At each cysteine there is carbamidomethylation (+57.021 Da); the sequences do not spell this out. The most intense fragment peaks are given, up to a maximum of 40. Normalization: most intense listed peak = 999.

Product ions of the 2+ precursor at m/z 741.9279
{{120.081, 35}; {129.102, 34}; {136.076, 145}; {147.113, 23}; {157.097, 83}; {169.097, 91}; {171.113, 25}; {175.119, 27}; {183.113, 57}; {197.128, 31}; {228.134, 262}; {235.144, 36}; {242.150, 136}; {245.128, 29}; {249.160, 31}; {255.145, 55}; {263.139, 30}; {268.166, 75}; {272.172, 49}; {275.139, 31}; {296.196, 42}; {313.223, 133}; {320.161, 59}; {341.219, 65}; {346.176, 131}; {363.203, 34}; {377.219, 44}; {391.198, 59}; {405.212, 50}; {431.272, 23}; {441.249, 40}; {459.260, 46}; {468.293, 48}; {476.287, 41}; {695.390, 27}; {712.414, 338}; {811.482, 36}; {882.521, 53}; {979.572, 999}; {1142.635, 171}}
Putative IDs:
1. VGALYPAVPFPVPR (almost certain, 99%)
Elemental formula: C73H111N17O16; Calculated mass: 1481.8395 Da; Explained intensity: 82%; Backbone bonds with an ion: 10 of 13; Precursor neutral mass: 1481.841 Da; Peptide ends: one end was not made by the enzyme
Annotation:
m/z 175.119: y1+ +R
m/z 272.172: y2+ +P
m/z 468.293: y4+ +PV
m/z 712.414: y6+ +PF
m/z 811.482: y7+ +V
m/z 882.521: y8+ +A
m/z 979.572: y9+ +P
m/z 1142.635: y10+ +Y
m/z 157.097: b2+ +VG
m/z 228.134: b3+ +A
m/z 341.219: b4+ +L
m/z 255.145: y2-NH3+
m/z 695.390: y6-NH3+
m/z 129.102: a2+
m/z 313.223: a4+
m/z 169.097: internal PA
m/z 171.113: internal AV
m/z 197.128: internal VP
m/z 242.150: internal GAL
m/z 245.128: internal PF
m/z 268.166: internal PAV
m/z 405.212: internal GALY
m/z 441.249: internal VPFP
m/z 120.081: Imm-F
m/z 136.076: Imm-Y

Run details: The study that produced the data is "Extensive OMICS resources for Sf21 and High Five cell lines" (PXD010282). Organisms in this study: Spodoptera frugiperda and Trichoplusia ni. Sample details: strain: Sf21; material: cells; extract: tryptic peptides, high pH reversed-phase prefractionated; method: MaxQuant Andromeda peak list, HCD FTMS. Enzymatic digestion was performed using trypsin. Processing: isotope clusters collapsed and converted to charge 1; other peaks left as measured.